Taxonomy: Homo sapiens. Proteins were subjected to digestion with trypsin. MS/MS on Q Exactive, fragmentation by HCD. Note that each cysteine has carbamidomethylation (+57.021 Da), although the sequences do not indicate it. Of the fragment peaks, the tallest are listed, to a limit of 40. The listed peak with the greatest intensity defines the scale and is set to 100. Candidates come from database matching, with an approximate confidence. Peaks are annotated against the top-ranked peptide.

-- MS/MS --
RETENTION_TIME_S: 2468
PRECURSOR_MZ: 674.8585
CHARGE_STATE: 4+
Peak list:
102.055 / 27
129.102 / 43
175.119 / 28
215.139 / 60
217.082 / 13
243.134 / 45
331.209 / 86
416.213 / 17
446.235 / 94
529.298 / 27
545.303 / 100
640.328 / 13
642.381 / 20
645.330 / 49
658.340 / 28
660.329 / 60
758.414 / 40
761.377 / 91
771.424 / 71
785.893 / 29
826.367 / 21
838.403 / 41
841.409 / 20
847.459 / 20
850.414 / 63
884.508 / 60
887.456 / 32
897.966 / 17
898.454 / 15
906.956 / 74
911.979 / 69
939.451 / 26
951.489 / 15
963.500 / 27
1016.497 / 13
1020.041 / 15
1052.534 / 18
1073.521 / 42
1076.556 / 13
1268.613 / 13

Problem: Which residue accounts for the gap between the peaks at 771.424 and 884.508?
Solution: The two peaks differ by 113.084; this matches leucine or isoleucine (L/I), residue mass 113.084.

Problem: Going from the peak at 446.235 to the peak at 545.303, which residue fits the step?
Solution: Delta = 99.068; match: valine (V) (residue mass 99.068).

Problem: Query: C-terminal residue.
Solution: Arginine, symbol R.

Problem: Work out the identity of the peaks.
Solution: 102.055 = E immonium, 175.119 = y1, 215.139 = a2, 217.082 = internal TD, 243.134 = b2, 331.209 = y3, 416.213 = internal ETGK, 446.235 = y4, 529.298 = b5, 545.303 = y5, 640.328 = b6-H2O, 658.340 = b6, 660.329 = y6, 761.377 = y7, 771.424 = b7, 785.893 = y14++, 841.409 = y15-H2O++, 847.459 = b15++, 850.414 = y15++, 884.508 = b8, 906.956 = y16++, 911.979 = b16++, 963.500 = y17++, 1020.041 = y18++, 1076.556 = b19++, 1268.613 = y12-NH3

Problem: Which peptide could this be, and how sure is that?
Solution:
1. LETGKEIIIEERPGQELTDVN(+0.98)GVR [99%]

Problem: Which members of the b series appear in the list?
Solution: b2, b5, b6, b7, b8, b15, b16 and b19.

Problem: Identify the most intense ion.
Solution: Ion y5 is the peak at m/z 545.303: the last 5 residues (VNGVR), charge 1+.

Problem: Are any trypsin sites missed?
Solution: The missed-cleavage count is 1, with no cut after K5.

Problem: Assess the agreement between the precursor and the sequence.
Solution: The calculated value is m/z 674.8580, and the resulting error is +0.8 ppm.